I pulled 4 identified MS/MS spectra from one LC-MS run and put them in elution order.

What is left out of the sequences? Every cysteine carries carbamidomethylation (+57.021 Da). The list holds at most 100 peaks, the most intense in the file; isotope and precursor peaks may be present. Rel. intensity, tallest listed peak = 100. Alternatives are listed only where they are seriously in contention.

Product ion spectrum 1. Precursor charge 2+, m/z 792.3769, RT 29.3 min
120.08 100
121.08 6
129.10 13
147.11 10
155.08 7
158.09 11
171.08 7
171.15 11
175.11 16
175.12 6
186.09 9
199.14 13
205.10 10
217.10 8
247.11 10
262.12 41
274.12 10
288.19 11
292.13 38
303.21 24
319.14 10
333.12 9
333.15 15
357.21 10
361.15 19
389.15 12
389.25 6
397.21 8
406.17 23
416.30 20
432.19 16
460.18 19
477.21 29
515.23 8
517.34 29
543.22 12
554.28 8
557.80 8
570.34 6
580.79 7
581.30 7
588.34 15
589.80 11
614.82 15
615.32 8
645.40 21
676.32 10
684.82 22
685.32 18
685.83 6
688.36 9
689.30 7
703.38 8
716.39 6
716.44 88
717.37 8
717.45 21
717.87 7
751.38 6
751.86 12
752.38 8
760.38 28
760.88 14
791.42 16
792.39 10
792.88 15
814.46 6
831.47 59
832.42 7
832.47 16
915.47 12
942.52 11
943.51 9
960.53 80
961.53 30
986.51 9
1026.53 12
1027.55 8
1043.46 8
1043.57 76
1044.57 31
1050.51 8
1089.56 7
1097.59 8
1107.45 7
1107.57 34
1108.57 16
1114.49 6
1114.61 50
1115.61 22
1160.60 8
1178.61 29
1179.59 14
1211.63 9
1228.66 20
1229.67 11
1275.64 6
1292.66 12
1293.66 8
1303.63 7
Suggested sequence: SGFNAM(ox)EDAQTLRK - almost certain, 99%
Identified fragments: imm. F = 120.08 | imm. F 13C = 121.08 | y1-H2O = 129.10 | y1 = 147.11 | int. NA-CO = 158.09 | int. NA = 186.09 | int. GF = 205.10 | int. FN = 262.12 | b3-H2O = 274.12 | b3 = 292.13 | y2 = 303.21 | int. GFN = 319.14 | int. NAM(ox) = 333.12 | int. FNA = 333.15 | b4-NH3 = 389.15 | b4 = 406.17 | y3 = 416.30 | b5-NH3 = 460.18 | b5 = 477.21 | y4 = 517.34 | y9++ = 554.28 | y10-H2O++ = 580.79 | y10-H2O++ 13C = 581.30 | y10++ = 589.80 | y5 = 645.40 | y6 = 716.44 | y6 13C = 717.45 | parent-CH4SO++ = 760.38 | parent-CH4SO++ 13C = 760.88 | y7 = 831.47 | y7 13C = 832.47

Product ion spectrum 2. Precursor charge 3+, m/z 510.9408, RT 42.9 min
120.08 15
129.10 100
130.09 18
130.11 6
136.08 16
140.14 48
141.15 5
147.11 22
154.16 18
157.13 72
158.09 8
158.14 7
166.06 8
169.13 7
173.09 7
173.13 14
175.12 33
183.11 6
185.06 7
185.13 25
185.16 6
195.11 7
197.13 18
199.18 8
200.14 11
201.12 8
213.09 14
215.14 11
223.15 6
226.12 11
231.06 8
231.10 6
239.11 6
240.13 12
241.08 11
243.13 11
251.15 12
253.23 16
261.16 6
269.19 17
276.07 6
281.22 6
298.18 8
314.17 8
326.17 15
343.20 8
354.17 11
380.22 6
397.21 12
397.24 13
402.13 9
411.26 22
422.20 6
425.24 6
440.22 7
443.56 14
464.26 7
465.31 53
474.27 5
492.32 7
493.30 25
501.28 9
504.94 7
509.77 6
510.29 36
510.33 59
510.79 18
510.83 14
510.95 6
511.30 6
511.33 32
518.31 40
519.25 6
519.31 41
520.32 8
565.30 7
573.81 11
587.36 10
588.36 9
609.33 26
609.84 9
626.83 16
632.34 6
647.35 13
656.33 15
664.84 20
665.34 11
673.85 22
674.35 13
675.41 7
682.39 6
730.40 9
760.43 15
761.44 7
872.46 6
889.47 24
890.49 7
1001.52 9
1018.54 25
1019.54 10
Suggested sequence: ALEAKEELERTNK - almost certain, 99%
Identified fragments: y1-H2O = 129.10 | y1-NH3 = 130.09 | y1-H2O 13C = 130.11 | y1 = 147.11 | a2 = 157.13 | a2 13C = 158.14 | y3-NH3++ = 173.09 | b2 = 185.13 | y2 = 261.16 | b3 = 314.17 | y4-NH3 = 501.28 | parent-H2O+++ = 504.94 | parent+++ = 510.95 | y4 = 518.31 | y9-NH3++ = 565.30 | y9++ = 573.81 | y10++ = 609.33 | b11-H2O++ = 626.83 | y5 = 647.35 | y11-H2O++ = 664.84 | y11-H2O++ 13C = 665.34 | y11++ = 673.85 | y11++ 13C = 674.35 | y12++ = 730.40 | y6 = 760.43 | y7-NH3 = 872.46 | y7 = 889.47

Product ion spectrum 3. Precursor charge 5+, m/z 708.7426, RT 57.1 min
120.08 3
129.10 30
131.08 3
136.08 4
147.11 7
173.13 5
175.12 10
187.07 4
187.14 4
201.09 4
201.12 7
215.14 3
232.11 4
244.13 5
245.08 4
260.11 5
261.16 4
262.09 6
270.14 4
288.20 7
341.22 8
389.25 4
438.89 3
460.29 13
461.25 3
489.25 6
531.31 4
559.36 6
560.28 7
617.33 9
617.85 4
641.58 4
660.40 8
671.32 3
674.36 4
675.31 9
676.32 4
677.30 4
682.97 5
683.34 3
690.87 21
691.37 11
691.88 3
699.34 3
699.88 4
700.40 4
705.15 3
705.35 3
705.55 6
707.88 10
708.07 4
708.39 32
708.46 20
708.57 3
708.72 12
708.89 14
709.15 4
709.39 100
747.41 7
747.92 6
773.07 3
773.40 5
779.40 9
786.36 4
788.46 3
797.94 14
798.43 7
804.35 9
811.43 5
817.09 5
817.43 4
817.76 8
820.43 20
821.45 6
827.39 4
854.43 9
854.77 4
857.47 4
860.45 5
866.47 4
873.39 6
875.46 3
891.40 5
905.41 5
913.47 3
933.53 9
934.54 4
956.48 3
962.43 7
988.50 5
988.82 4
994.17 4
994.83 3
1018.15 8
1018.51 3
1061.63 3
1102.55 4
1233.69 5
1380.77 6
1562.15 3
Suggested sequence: KTCVADESAENCDKSLHTLFGDKLCTVATLR - almost certain, 99%
Identified fragments: imm. F = 120.08 | int. SL-CO = 173.13 | y1 = 175.12 | int. AD = 187.07 | int. TL-CO = 187.14 | int. AE = 201.09 | int. SL = 201.12 | int. TL = 215.14 | int. CV-CO = 232.11 | int. DK = 244.13 | int. DE = 245.08 | int. CV = 260.11 | int. LF = 261.16 | int. TC = 262.09 | y2 = 288.20 | y3 = 389.25 | y4 = 460.29 | a4 = 461.25 | b4 = 489.25 | y9++ = 531.31 | y5 = 559.36 | b5 = 560.28 | y11++ = 617.33 | y6 = 660.40 | b6 = 675.31 | b18+++ = 682.97 | y12++ = 690.87 | y12++ 13C = 691.37 | y12++ 13C2 = 691.88 | parent-H2O^5 = 705.15 | parent-NH3^5 = 705.35 | parent-NH3^5 13C = 705.55 | y13++ = 747.41 | y13++ 13C = 747.92 | b7-H2O = 786.36 | y14++ = 797.94 | y14++ 13C = 798.43 | b7 = 804.35 | y21+++ = 817.09 | y21+++ 13C = 817.43 | y21+++ 13C2 = 817.76 | y7 = 820.43 | y15-H2O++ = 857.47 | y15++ = 866.47 | b8-H2O = 873.39 | b8 = 891.40 | y8 = 933.53 | y8 13C = 934.54 | b9 = 962.43 | y9 = 1061.63

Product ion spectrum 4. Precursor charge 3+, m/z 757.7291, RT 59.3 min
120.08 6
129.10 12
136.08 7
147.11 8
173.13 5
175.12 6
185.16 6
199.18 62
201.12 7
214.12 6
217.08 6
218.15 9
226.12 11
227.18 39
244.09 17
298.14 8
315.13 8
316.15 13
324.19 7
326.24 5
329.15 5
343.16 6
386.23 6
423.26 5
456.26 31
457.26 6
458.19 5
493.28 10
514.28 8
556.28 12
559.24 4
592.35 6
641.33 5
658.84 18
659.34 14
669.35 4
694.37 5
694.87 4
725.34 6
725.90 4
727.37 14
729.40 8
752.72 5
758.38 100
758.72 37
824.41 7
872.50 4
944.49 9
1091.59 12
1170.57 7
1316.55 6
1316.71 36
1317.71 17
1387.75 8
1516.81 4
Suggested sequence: LIVTDVNEAPQFSQHVFQAK - almost certain, 99%
Identified fragments: imm. F = 120.08 | y1-H2O = 129.10 | y1 = 147.11 | a2 = 199.18 | y2-NH3 = 201.12 | y2 = 218.15 | b2 = 227.18 | int. EAP = 298.14 | int. NEA = 315.13 | int. VTD = 316.15 | b3 = 326.24 | int. DVN = 329.15 | int. VNE = 343.16 | int. DVNE = 458.19 | y4 = 493.28 | y5 = 592.35 | y11++ = 658.84 | y11++ 13C = 659.34 | y6 = 729.40 | y8 = 944.49

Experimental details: Sample: Homo sapiens. Experimental condition: clinical group: histologically normal; time: fetal; material: gut; extract: basic reversed-phase peptide fractionation; method: basic reversed-phase fractionation, LTQ Orbitrap Elite; fraction: 14. Tandem mass spectra were obtained by HCD.